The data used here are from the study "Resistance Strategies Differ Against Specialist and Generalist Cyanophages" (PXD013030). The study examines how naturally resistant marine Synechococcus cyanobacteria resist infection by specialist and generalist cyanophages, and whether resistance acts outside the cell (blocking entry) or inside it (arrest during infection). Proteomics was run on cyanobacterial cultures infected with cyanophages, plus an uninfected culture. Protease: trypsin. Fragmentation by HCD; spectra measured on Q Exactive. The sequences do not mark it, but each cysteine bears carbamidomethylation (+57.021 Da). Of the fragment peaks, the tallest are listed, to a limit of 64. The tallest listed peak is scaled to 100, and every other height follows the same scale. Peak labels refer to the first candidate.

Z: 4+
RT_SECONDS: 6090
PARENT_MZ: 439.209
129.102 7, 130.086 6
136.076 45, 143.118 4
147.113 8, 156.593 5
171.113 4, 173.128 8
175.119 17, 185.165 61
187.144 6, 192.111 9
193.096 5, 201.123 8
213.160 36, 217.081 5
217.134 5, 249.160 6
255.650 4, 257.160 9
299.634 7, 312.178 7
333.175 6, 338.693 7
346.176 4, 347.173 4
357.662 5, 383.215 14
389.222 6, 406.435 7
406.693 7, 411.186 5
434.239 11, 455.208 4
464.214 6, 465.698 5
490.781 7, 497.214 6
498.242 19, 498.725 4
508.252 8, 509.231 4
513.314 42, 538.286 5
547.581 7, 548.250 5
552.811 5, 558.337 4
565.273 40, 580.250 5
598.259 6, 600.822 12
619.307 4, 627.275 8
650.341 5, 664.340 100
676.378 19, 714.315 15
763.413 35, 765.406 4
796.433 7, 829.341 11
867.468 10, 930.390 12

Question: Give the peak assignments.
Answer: 175.119 is y1 +R, 312.178 is y2 +H, 156.593 is y2(2+), 383.215 is y3 +A, 192.111 is y3(2+), 498.242 is y4 +D, 714.315 is y6 +SE, 357.662 is y6(2+), 829.341 is y7 +D, 930.390 is y8 +T, 465.698 is y8(2+), 547.581 is y14(3+), 347.173 is b6-H2O(2+)

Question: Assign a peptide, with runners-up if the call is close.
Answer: {"IPFDHTLTDSEDAHR": 0.99}